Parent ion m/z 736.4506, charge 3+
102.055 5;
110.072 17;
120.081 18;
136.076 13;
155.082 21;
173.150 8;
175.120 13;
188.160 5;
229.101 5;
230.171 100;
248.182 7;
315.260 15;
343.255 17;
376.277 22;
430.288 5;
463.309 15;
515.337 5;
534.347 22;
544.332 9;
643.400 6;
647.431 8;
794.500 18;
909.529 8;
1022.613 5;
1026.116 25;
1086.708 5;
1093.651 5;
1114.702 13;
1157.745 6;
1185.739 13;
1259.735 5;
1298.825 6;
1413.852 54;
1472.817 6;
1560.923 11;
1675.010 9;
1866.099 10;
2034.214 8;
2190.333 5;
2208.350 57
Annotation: y1 at 376.277; y2 at 463.309; y3 at 534.347; y4 at 647.431; y5 at 794.500; y6 at 909.529; y7 at 1022.613; y8 at 1093.651; b1 at 343.255; b2 at 430.288; b3 at 544.332; b4 at 643.400; b6 at 1114.702; b7 at 1185.739; b8 at 1298.825; b9 at 1413.852; b10 at 1560.923; a1 at 315.260; a6 at 1086.708; a7 at 1157.745; imm F at 120.081; tag ion at 230.171
ID: (+229.16)-ISNVNK(+229.16)ALDFIASK(+229.16)
Certainty: 0.99
Could also be: n/a
Formula: C92[13C]12H174N21[15N]3O27 | Share of listed intensity explained: 63% | Protein match: Alpha-actinin-1 (ACTN1, P12814) | Location: 90-103 | Residues whose order the peaks leave open: N5-K6

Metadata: Sample origin: Homo sapiens. Enzyme: trypsin. Instrument | Q Exactive HF-X. The software merged each recognised isotope cluster into one peak at charge 1.